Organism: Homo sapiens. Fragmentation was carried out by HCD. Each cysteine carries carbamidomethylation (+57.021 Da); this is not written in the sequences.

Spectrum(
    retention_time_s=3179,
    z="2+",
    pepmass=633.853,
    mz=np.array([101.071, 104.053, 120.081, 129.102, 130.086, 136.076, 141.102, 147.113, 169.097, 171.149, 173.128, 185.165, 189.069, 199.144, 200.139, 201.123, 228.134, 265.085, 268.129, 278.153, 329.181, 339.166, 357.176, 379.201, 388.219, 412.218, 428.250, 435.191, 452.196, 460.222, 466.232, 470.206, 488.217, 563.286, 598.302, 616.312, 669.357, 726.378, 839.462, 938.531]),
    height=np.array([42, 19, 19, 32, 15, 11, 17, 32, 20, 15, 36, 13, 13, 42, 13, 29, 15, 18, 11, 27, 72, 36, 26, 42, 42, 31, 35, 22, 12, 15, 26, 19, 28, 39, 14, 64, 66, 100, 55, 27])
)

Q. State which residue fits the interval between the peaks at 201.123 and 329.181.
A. The match is glutamine (Q): gap 128.058, residue mass 128.059.

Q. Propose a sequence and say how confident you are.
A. SLQVIGPPSPGSK
Posterior probability: 99%

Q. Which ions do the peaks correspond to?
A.
101.071 Imm-Q
129.102 y1-H2O
130.086 y1-NH3
147.113 y1
173.128 a2
200.139 int(QV-CO)
201.123 b2
228.134 int(QV)
329.181 b3
339.166 int(GPPS)
379.201 int(PPSP)
388.219 y4
428.250 b4
669.357 y7
726.378 y8
839.462 y9
938.531 y10